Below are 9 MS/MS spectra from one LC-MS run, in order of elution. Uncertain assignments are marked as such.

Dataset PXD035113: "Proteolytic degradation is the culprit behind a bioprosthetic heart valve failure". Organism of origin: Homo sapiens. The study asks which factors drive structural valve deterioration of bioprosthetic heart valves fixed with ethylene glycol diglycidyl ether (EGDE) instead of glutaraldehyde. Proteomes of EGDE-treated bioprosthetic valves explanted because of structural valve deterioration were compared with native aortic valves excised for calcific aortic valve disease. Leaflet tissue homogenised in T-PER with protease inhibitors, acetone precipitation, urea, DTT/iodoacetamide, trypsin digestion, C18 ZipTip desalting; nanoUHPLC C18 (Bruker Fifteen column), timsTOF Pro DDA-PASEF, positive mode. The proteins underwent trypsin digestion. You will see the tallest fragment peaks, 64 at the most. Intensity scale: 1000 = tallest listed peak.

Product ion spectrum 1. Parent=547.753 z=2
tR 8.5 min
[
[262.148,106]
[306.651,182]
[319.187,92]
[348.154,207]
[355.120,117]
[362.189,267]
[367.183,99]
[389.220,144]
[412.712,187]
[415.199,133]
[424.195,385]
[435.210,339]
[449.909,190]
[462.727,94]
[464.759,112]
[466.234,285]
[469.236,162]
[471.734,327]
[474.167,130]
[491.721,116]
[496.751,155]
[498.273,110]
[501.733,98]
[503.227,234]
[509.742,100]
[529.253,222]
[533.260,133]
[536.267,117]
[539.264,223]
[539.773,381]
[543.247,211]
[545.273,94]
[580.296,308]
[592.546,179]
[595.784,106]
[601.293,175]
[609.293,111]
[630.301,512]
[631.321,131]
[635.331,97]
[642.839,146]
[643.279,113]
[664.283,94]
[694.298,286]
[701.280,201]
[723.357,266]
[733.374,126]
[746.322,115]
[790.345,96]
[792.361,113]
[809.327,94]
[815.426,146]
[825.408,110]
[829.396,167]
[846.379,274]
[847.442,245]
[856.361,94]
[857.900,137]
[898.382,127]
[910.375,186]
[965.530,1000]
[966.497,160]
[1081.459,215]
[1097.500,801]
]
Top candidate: ALTDM[Oxidation]PQM[Oxidation]R (long shot); else ALTDM[Oxidation]P[Oxidation]QMR (long shot)
Fragment matches (top candidate): {"y8-H2O++": 503.227, "y4-H2O+": 529.253, "y5-CH4SO+": 630.301, "y5+": 694.298, "y6+": 809.327, "y7-CH4SO+": 846.379, "y7+": 910.375}

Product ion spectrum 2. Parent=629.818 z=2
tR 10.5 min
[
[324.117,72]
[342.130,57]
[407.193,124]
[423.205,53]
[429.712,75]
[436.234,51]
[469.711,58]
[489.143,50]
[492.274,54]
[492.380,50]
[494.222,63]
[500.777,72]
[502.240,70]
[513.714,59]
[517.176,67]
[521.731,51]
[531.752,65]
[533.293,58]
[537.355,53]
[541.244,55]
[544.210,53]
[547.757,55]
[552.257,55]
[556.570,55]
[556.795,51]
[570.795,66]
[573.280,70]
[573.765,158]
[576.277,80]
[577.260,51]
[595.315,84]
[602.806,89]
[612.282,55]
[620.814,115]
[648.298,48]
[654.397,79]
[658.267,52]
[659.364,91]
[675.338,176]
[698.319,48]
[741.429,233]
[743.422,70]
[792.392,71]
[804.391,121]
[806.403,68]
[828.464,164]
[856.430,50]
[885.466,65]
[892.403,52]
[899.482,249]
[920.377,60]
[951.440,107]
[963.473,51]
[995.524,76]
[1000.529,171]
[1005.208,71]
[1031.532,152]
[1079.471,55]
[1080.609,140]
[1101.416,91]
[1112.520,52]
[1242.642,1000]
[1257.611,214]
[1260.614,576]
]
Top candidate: EETASSISLHGK (near certain)
Formula: C52H87N15O21; Intensity explained: 18%; Bonds covered: 6 of 11; Protein: Complement component C9 (C9, P02748); Residues the ladder does not order: I7-G11
Fragment matches: {"b3-H2O+": 342.130, "y10++": 500.777, "b11-H2O++": 547.757, "parent-H2O++": 620.814, "y6+": 654.397, "y7+": 741.429, "y8+": 828.464, "y9+": 899.482, "y10+": 1000.529, "b11+": 1112.520}

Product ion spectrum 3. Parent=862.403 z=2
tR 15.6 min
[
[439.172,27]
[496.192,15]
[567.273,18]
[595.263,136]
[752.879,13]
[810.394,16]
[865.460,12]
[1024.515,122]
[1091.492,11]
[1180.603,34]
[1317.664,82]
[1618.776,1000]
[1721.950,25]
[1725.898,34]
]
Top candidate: DWHGVPGQVDAAM[Carbamidomethyl]AGR (long shot)
Fragment matches: {"b3+": 439.172, "b4+": 496.192, "b5+": 595.263, "b10+": 1091.492}

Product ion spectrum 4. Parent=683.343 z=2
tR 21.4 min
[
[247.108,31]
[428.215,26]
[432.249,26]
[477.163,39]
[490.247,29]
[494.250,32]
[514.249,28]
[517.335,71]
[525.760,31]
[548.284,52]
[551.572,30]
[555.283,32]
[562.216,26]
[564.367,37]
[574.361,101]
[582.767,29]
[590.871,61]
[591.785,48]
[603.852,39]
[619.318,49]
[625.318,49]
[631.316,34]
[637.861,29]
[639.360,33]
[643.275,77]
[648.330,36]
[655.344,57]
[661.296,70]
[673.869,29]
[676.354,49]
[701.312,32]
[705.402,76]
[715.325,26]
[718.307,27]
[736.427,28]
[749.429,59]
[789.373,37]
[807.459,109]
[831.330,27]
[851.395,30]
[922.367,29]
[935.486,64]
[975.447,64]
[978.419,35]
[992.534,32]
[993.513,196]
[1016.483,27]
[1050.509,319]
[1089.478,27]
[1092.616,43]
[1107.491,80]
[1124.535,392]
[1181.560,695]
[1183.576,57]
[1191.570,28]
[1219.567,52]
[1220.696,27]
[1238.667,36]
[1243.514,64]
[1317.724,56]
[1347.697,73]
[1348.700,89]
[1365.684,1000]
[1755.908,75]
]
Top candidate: ALMDETM[Carbamidomethyl]KELK (long shot); else ALMDE[Carbamidomethyl]TMKELK (long shot); else ALMDETMK[Carbamidomethyl]ELK (long shot); else ALMDETMKE[Carbamidomethyl]LK (long shot)
Fragment matches (top candidate): {"MDET internal": 477.163, "y4+": 517.335, "y8++": 525.760, "y9-NH3++": 582.767, "b6-H2O+": 643.275, "b6+": 661.296, "y5+": 705.402, "b7-H2O+": 831.330, "y7+": 935.486, "y8+": 1050.509, "b9-NH3+": 1089.478, "y9+": 1181.560, "a10+": 1191.570, "b10+": 1219.567, "parent+": 1365.684}

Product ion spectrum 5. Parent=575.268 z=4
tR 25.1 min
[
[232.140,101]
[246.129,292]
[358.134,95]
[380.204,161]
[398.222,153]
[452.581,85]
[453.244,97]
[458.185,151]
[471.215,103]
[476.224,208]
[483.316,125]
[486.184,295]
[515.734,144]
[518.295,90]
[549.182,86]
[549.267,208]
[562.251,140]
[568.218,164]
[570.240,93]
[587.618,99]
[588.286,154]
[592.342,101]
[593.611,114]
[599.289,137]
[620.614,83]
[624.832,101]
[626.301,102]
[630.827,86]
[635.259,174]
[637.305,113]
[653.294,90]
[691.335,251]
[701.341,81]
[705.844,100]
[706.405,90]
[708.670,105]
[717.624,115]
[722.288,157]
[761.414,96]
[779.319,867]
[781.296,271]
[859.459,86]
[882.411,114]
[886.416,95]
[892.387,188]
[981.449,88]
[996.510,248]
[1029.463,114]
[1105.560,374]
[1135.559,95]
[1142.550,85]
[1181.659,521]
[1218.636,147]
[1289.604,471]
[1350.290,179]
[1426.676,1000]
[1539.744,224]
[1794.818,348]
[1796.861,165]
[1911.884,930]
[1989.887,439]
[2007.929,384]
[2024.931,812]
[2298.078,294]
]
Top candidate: C[Carbamidomethyl]LN[Deamidated]NQQLHFLHIGSC[Carbamidomethyl]QDGR (long shot); else C[Carbamidomethyl]LNN[Deamidated]QQLHFLHIGSC[Carbamidomethyl]QDGR (long shot); else C[Carbamidomethyl]LNNQ[Deamidated]QLHFLHIGSC[Carbamidomethyl]QDGR (long shot); else C[Carbamidomethyl]LNNQQ[Deamidated]LHFLHIGSC[Carbamidomethyl]QDGR (long shot)
Protein: Complement component C6 (C6, P13671)
Fragment matches (top candidate): {"y2+": 232.140, "a2+": 246.129, "N[Deamidated]NQ internal": 358.134, "y12+++": 476.224, "b9-NH3++": 570.240, "y15+++": 599.289, "b10-H2O++": 626.301, "y5+": 635.259, "y16+++": 637.305, "y6+": 722.288, "y7+": 779.319, "y8+": 892.387, "y9+": 1029.463, "y10+": 1142.550, "y11+": 1289.604, "y12+": 1426.676, "y13+": 1539.744, "y17-NH3+": 2007.929, "y17+": 2024.931}

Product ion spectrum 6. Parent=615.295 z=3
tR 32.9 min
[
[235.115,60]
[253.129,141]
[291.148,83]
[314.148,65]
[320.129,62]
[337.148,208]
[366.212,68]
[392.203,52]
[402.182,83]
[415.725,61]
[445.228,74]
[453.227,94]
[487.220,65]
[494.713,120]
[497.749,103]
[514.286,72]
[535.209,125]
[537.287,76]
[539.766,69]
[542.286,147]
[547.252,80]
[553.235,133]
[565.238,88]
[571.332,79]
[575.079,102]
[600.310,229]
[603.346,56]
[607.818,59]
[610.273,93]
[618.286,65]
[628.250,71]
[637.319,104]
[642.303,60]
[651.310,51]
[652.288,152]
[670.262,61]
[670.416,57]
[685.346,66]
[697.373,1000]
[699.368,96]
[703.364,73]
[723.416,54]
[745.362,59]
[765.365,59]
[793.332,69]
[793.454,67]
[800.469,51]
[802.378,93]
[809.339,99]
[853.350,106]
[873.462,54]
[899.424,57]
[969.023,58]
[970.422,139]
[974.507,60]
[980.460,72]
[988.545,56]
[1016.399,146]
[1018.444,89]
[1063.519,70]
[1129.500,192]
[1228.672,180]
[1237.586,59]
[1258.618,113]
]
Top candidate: EPQDTYHYLPFSLPH (very likely)
Formula: C87H118N20O25; Intensity explained: 35%; Bonds covered: 6 of 14; Protein: Clusterin (CLU, P10909); Residues the ladder does not order: E1-Q3, D4-T5, Y6-L9, F11-S12, P14-H15
Fragment matches: {"y2+": 253.129, "b3-H2O+": 337.148, "y3+": 366.212, "TYHY internal": 565.238, "y5+": 600.310, "y10++": 637.319, "y6+": 697.373, "y12++": 745.362, "b7-H2O+": 853.350, "b8-H2O+": 1016.399, "b9-H2O+": 1129.500}

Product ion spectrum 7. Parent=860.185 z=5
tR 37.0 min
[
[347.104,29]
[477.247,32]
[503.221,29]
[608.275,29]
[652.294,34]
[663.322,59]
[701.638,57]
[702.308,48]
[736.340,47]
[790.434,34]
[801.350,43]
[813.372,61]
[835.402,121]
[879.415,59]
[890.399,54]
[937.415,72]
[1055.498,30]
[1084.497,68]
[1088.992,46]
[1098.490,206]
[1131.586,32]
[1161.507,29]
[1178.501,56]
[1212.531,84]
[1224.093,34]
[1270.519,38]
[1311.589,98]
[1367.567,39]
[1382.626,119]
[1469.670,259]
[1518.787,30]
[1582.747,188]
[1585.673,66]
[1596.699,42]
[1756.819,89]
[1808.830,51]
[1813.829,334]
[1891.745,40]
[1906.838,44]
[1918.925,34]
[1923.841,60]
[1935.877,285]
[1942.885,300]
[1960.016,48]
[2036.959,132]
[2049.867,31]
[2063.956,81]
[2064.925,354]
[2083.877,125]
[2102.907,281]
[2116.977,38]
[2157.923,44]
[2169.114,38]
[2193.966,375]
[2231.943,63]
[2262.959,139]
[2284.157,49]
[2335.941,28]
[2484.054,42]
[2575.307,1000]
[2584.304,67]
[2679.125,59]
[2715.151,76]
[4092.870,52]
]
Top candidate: GKQYWEYQFQHQPSQEEC[Carbamidomethyl]EGSSLSAVFEHFAMM[Oxidation]QR as its M+1 isotope (toss-up); else GKQYWEYQFQHQPSQEEC[Carbamidomethyl]EGSSLSAVFEHFAM[Oxidation]MQR as its M+1 isotope (long shot)
Protein: Vitronectin (VTN, P04004)
Fragment matches (top candidate): {"C[Carbamidomethyl]EG internal": 347.104, "b4+": 477.247, "y5+": 652.294, "b5+": 663.322, "y18+++": 701.638, "y14++": 835.402, "b7-H2O+": 937.415, "b17-NH3++": 1088.992, "y9+": 1212.531, "b20++": 1270.519, "y10+": 1311.589, "y11+": 1382.626, "y12+": 1469.670, "y13+": 1582.747, "y15+": 1756.819, "y16+": 1813.829, "b32++": 1923.841, "b15+": 1935.877, "y17+": 1942.885, "b16+": 2064.925, "y18+": 2102.907, "b17+": 2193.966, "y19+": 2231.943, "b18-H2O+": 2335.941}

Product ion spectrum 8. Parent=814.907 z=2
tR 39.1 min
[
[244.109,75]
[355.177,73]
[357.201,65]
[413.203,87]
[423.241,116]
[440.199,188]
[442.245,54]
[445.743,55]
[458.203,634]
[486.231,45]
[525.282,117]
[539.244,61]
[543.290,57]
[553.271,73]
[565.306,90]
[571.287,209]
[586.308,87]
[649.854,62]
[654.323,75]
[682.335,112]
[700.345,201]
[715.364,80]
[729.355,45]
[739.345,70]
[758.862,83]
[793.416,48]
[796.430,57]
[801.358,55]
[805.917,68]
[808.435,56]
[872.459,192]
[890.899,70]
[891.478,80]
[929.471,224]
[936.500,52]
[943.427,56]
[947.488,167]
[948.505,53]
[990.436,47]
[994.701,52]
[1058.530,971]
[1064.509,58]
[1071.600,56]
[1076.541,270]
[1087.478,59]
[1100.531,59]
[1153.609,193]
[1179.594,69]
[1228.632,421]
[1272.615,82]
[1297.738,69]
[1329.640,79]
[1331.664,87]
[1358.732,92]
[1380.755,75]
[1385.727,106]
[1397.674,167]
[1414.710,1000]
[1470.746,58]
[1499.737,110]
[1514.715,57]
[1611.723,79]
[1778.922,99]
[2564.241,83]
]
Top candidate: unassigned

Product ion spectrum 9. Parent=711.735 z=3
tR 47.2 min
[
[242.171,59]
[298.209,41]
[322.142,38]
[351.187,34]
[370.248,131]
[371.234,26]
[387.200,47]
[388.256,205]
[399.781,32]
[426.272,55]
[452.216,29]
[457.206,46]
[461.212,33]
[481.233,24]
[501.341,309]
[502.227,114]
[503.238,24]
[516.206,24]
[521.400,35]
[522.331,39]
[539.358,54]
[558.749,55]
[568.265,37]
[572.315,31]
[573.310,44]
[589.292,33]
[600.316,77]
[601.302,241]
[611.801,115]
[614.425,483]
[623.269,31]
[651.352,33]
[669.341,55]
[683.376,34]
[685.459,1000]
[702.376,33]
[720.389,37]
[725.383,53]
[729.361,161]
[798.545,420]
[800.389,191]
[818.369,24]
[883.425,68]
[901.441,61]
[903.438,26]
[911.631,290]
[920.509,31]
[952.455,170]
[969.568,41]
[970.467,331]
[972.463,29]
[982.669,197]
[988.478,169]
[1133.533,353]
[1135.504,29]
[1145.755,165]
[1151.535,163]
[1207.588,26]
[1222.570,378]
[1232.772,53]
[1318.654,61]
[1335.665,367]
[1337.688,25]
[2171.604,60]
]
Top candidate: QLYNVE[Dehydrated]ATSYALLALLQLK (toss-up); else QLYNVEAT[Dehydrated]SYALLALLQLK (toss-up)
Protein: Complement C3 (C3, P01024)
Fragment matches (top candidate): {"SYA internal": 322.142, "y3-H2O+": 370.248, "y3-NH3+": 371.234, "b3-H2O+": 387.200, "y3+": 388.256, "y7++": 399.781, "ALLQ internal": 426.272, "y4+": 501.341, "b4-NH3+": 502.227, "b5-H2O+": 600.316, "b5-NH3+": 601.302, "y5+": 614.425, "y6+": 685.459, "b6+": 729.361, "y7+": 798.545, "b7+": 800.389, "b8-H2O+": 883.425, "b8+": 901.441, "y8+": 911.631, "b9-H2O+": 970.467, "y9+": 982.669, "b9+": 988.478, "b10-H2O+": 1133.533, "b10+": 1151.535, "b11+": 1222.570, "y11+": 1232.772, "b12-NH3+": 1318.654, "b12+": 1335.665}